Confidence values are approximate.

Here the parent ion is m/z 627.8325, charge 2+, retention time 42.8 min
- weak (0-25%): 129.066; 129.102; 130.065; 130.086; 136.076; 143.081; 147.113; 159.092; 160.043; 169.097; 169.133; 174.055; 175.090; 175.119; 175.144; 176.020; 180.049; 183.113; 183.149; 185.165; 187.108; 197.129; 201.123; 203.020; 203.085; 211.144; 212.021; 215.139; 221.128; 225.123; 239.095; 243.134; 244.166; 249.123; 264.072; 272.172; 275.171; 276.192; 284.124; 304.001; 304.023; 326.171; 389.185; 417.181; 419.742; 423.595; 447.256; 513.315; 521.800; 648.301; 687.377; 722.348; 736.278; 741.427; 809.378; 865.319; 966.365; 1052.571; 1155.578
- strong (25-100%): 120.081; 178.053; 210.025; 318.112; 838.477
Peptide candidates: {"VCDVPLDQLPR": "99%"}
Mods: none; Calculated mass: 1253.6438 Da; Mass error: +5.3 ppm; Matched intensity: 38%; Bonds covered: 8 of 10; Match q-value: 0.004; Source protein: Bisphosphoglycerate mutase (BPGM, P07738); Order taken from the database: L6-D7, Q8-L9
Fragment matches: 175.090 (a_2+) | 175.119 (y_1+) | 203.085 (b_2+) | 272.172 (y_2+) | 318.112 (b_3+) | 326.171 (internal-PLD) | 389.185 (a_4+) | 417.181 (b_4+) | 419.742 (y_7++) | 513.315 (y_4+) | 741.427 (y_6+) | 838.477 (y_7+) | 1052.571 (y_9+) | 1155.578 (y_10+)

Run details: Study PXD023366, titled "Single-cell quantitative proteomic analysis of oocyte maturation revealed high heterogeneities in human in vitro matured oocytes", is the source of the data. Species sampled: Homo sapiens. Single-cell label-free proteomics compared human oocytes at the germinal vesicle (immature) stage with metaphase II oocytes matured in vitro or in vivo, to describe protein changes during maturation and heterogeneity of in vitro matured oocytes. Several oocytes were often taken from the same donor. Single oocytes lysed in RapiGest, reduced with DTT, alkylated with iodoacetamide, digested with trypsin, desalted on StageTips; label-free LC-MS/MS on a Q Exactive HF. Sample conditions: material: oocyte (single cell); time: germinal vesicle stage; treatment: none (immature). Proteolytic enzyme: trypsin. Which instrument and fragmentation? Q Exactive HF and HCD.